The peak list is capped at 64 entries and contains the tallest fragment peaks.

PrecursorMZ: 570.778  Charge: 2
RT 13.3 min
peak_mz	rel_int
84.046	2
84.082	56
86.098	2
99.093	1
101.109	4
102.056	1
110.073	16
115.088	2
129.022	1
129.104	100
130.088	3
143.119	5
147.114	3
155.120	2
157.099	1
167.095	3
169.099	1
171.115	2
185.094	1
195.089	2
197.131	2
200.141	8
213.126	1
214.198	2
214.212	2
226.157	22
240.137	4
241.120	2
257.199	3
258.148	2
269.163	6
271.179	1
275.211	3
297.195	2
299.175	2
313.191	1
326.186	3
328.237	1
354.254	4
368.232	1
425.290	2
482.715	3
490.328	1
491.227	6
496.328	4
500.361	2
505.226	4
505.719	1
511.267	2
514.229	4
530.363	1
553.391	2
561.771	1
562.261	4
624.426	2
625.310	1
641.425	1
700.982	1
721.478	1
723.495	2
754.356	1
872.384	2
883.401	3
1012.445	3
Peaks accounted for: 269.163 = y2; 326.186 = y3; 511.267 = y5; 625.310 = y6; 754.356 = y7; 883.401 = y8; 1012.445 = y9; 258.148 = b2; 872.384 = b8; 505.226 = b9++; 240.137 = b2-H2O; 241.120 = b2-NH3; 101.109 = a1; 561.771 = precursor-H2O++; 562.261 = precursor-NH3++; 84.046 = imm E-H2O; 84.082 = imm K-NH3; 86.098 = imm L/I; 102.056 = imm E; 110.073 = imm H; 505.719 = b9++ isotope
Possible peptides: {"KEEENGQGHL": "high, 90%"}
Theoretical neutral mass: 1139.5207 Da
Bond coverage: 8 of 9
From protein: Phosphorylated adapter RNA export protein (PHAX, Q9H814)
Location: 188-197
Species: Homo sapiens
Order not shown by the fragments: G6-Q7

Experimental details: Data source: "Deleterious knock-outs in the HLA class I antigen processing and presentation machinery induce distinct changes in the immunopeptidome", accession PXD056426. Source organism: Homo sapiens. Conditions of this sample: strain: HAP1; material: cultured cells; extract: HLA class I immunopeptides (W6/32 immunoprecipitation). No protease was used to prepare these peptides. Precursors were fragmented using HCD; instrument: Q Exactive HF.